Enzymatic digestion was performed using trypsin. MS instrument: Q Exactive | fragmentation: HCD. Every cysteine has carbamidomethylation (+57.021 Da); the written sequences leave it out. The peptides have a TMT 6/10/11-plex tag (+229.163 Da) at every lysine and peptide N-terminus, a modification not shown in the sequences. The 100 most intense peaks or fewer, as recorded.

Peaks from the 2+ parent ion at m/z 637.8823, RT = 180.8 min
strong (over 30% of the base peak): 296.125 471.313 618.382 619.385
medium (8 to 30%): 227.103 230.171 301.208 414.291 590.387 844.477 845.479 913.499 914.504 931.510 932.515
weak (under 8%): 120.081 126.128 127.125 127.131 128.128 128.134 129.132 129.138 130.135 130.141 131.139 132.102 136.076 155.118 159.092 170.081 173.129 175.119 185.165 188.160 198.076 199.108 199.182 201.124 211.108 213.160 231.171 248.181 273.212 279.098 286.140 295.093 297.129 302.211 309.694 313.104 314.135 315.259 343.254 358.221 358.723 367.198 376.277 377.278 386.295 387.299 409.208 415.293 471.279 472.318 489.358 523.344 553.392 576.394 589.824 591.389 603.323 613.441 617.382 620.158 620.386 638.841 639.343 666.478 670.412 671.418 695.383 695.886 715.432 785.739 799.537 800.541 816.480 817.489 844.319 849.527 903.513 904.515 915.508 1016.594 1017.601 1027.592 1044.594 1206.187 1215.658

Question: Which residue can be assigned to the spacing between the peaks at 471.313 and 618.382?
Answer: The interval measures 147.069 and matches phenylalanine (F), residue mass 147.068.

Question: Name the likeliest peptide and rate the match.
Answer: ALGFPESLVI
Probability: 0.99
Also possible: nothing close

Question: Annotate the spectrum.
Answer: 132.102 y1, 231.171 y2, 301.208 b1, 414.291 b2, 471.313 b3, 618.382 b4, 715.432 b5, 844.477 b6, 931.510 b7, 1044.594 b8, 213.160 y2-H2O, 913.499 b7-H2O, 273.212 a1, 386.295 a2, 590.387 a4, 816.480 a6, 903.513 a7, 1016.594 a8, 173.129 int SL-CO, 199.108 int PE-CO, 201.124 int SL, 227.103 int PE, 296.125 int PES-H2O, 314.135 int PES, 120.081 imm F, 230.171 cleaved tag, 126.128 reporter ion, 127.125 reporter ion, 127.131 reporter ion, 128.128 reporter ion, 128.134 reporter ion, 129.132 reporter ion, 129.138 reporter ion, 130.135 reporter ion, 130.141 reporter ion, 131.139 reporter ion, 297.129 int PES-H2O isotope, 302.211 b1 isotope, 387.299 a2 isotope, 415.293 b2 isotope, 472.318 b3 isotope, 591.389 a4 isotope, 619.385 b4 isotope, 620.386 b4 2nd isotope, 817.489 a6 isotope, 845.479 b6 isotope, 904.515 a7 isotope, 914.504 b7-H2O isotope, 915.508 b7-H2O 2nd isotope, 932.515 b7 isotope, 1017.601 a8 isotope